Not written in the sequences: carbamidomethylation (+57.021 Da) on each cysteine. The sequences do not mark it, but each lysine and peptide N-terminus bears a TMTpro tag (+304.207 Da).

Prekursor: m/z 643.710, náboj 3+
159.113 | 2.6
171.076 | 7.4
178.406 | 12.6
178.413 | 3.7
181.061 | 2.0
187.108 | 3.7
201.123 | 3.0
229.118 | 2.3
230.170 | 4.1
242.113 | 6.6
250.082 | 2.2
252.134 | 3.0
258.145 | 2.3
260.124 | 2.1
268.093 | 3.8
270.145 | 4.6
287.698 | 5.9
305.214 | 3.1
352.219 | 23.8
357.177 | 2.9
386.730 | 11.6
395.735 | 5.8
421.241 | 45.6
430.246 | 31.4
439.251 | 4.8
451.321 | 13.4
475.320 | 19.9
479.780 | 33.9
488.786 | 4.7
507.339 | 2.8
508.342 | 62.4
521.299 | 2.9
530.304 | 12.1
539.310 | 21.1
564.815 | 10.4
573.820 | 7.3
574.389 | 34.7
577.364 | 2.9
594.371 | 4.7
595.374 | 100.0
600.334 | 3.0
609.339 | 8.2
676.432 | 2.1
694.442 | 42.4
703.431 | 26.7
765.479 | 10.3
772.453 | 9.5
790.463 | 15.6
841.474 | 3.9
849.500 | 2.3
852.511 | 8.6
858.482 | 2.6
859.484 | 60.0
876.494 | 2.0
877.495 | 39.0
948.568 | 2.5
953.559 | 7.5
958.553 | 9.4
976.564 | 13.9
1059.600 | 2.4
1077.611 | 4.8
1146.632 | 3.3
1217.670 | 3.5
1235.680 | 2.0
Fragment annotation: internal SV-CO 159.113 | internal SV 187.108 | internal VT 201.123 | internal VE 229.118 | internal TSA-H2O 242.113 | internal SAV 258.145 | internal TSA 260.124 | whole tag 305.214 | y1 451.321 | b2 475.320 | y2 508.342 | b3 574.389 | y3-H2O 577.364 | y3 595.374 | y4-H2O 676.432 | y4 694.442 | b4 703.431 | y5 765.479 | b5-H2O 772.453 | b5 790.463 | a6 849.500 | y6 852.511 | b6-H2O 859.484 | b6 877.495 | a7 948.568 | y7 953.559 | b7-H2O 958.553 | b7 976.564 | b8-H2O 1059.600 | b8 1077.611 | b9-H2O 1146.632 | b10-H2O 1217.670 | b10 1235.680
Putative peptide: GIVESSVTSAVSGK 99%
Monoisotopic mass: 1928.1076 Da
Share of listed intensity explained: 64%
From protein: Biorientation of chromosomes in cell division protein 1-like 1 (BOD1L1, Q8NFC6)
Protein positions: 1952-1965
Protein's organism: Homo sapiens
Precursor neutral mass: 1928.108 Da
Order not fixed by the main ion series: G1-I2

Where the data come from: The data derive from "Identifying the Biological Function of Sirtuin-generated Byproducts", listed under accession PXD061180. The sample analysed here came from Homo sapiens. Conditions of this sample: strain: HCT116; material: cell lysate; extract: soluble fraction after 48-58 °C heat gradient; multiplexed treatments: water control, O-acetyl-ADP-ribose, ADP-ribose, nicotinamide, NAD, AMP (1 mM each). The protein sample was treated with trypsin for digestion. The instrument in this experiment was Orbitrap Fusion Lumos; ions were fragmented by HCD.